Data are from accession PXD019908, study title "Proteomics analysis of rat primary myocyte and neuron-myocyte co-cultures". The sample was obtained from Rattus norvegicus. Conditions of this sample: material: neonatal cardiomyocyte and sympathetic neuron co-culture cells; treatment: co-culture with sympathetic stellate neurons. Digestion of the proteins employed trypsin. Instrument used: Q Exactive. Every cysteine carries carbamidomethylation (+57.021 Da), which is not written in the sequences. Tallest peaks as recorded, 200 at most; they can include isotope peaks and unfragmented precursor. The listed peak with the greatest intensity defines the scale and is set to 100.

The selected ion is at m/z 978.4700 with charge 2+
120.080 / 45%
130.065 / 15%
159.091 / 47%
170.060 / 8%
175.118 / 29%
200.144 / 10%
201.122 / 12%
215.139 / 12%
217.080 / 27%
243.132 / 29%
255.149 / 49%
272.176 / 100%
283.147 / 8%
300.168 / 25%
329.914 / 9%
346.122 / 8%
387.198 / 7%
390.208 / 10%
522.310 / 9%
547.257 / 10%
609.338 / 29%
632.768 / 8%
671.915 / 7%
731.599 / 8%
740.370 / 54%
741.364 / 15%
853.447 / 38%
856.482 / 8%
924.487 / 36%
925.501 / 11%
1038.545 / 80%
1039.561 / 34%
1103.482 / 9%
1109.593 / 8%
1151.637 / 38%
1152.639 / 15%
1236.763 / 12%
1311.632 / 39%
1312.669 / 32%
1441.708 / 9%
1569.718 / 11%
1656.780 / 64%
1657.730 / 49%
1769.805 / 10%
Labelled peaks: 120.080 (F immonium); 159.091 (W immonium); 175.118 (y_1); 201.122 (internal-LS); 217.080 (internal-SE); 272.176 (a_2); 300.168 (b_2); 346.122 (internal-SEE); 387.198 (b_3); 522.310 (y_4); 609.338 (y_5); 740.370 (y_6); 853.447 (y_7); 924.487 (y_8); 1038.545 (y_9); 1103.482 (b_9); 1151.637 (y_10); 1152.639 (y_10 isotope); 1311.632 (y_11); 1569.718 (y_13); 1656.780 (y_14)
Peptide candidates: {"WLSEECINAIMSFVTR": "99%"}
PTMs: only the fixed ones
Precursor error: -1.4 ppm
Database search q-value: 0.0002
Precursor neutral mass: 1954.925 Da
Residues whose order the peaks leave open: W1-L2, F13-T15